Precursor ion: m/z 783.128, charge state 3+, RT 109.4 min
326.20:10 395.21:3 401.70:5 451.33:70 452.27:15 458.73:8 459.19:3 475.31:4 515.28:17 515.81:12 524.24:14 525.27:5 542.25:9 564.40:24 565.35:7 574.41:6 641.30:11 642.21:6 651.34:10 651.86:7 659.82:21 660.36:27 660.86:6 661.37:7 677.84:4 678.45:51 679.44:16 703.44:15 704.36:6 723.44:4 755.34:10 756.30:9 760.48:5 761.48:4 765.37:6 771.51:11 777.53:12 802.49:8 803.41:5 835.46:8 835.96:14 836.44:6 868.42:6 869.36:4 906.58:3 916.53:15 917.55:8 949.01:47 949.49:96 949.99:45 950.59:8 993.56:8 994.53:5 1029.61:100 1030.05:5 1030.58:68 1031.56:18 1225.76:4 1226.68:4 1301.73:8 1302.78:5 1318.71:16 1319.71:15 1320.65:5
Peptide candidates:
1. [+304.2071]-AVVEVNIPVESEVNLK[+304.2071] (99%)
Molecular formula: C93[13C]14H181N21[15N]4O32 | Matched intensity: 60% | Protein: Lymphoid-specific helicase (HELLS, Q9NRZ9) | Measured neutral mass: 2346.362 Da
Fragment ions:
y(1)+ 451.33
y(1)+ isotope 452.27
b(2)+ 475.31
b(7)++ 515.28
y(2)+ 564.40
y(2)+ isotope 565.35
b(3)+ 574.41
y(9)-NH3++ or y(9)-H2O++ 651.34
y(9)++ 659.82
b(10)++ 677.84
y(3)+ 678.45
y(3)+ isotope 679.44
b(4)+ 703.44
b(4)+ isotope 704.36
y(4)-NH3+ 760.48
y(4)+ 777.53
b(5)+ 802.49
b(5)+ isotope 803.41
b(13)++ 835.96
y(5)+ 906.58
b(6)+ 916.53
b(6)+ isotope 917.55
b(15)++ 949.49
y(6)+ 993.56
y(6)+ isotope 994.53
b(7)+ 1029.61
b(9)+ 1225.76
b(9)+ isotope 1226.68
y(9)-NH3+ 1301.73
y(9)-NH3+ isotope 1302.78
y(9)+ 1318.71
y(9)+ isotope 1319.71

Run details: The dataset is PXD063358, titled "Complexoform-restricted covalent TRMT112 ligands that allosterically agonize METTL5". Organism(s): Homo sapiens. Conditions of this sample: strain: Ramos; material: cells; extract: streptavidin enrichment of probe-labelled proteins (protein-directed ABPP); method: TMT multiplex, MS3, Orbitrap; multiplexed conditions: DMSO or competitors FWG-1A, FWG-1B, FWG-2A, FWG-2B (50 µM, 3 h) followed by alkyne probes FWG-3A, FWG-3B, FWG-4A, FWG-4B (10 µM, 1 h); fraction: 07. The peptides result from digestion with trypsin. For these spectra the fragmentation method was CID. Fragment m/z values are accurate only to about 0.5.